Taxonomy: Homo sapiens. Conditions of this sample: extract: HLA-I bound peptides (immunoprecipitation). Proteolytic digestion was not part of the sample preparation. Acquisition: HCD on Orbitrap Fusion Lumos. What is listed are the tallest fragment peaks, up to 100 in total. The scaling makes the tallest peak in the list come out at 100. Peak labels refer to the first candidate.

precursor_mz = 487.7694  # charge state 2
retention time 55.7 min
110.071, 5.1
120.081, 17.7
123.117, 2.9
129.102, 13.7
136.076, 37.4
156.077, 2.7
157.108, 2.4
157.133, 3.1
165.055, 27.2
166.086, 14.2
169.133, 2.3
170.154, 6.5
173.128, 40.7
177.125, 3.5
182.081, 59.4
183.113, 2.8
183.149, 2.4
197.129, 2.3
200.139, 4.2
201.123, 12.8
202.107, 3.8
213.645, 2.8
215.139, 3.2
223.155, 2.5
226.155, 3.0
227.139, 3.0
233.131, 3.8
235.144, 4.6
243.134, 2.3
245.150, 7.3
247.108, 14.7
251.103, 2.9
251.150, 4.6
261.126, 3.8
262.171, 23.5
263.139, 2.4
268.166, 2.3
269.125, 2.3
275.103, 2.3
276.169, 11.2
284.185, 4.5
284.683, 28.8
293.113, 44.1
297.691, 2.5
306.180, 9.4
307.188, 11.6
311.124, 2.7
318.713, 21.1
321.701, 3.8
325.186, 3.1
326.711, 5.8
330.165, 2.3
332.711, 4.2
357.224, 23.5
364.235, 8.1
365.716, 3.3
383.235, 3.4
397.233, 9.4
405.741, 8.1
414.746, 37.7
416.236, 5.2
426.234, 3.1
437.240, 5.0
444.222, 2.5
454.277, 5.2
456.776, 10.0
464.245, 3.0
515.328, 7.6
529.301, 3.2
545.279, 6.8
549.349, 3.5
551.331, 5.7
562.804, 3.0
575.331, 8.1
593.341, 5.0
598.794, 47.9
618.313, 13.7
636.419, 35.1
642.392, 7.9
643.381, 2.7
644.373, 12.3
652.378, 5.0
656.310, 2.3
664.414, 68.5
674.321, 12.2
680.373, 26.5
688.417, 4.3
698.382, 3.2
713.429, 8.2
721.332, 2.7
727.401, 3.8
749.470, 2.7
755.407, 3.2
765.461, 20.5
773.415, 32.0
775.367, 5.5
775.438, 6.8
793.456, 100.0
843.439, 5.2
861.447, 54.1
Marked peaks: 136.076 (imm(Y)); 173.128 (a2); 182.081 (y1); 183.113 (b2-H2O); 201.123 (b2); 215.139 (int LE-CO); 243.134 (int LE); 276.169 (b5²⁺); 293.113 (y2-H2O); 311.124 (y2); 332.711 (b6²⁺); 357.224 (b3); 397.233 (b7²⁺); 437.240 (int PPLE); 454.277 (b4); 551.331 (b5); 618.313 (y5); 636.419 (a6); 664.414 (b6); 765.461 (a7); 793.456 (b7); 843.439 (y7-H2O); 861.447 (y7)
Leading candidate: ISRPPLEY - high
Error: +1.0 ppm; Share of listed intensity explained: 48%; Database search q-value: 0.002; Protein: Sulfotransferase 1A2 (SULT1A2, P50226); Protein positions: 7-14; Species: Homo sapiens; Residues whose order the peaks leave open: none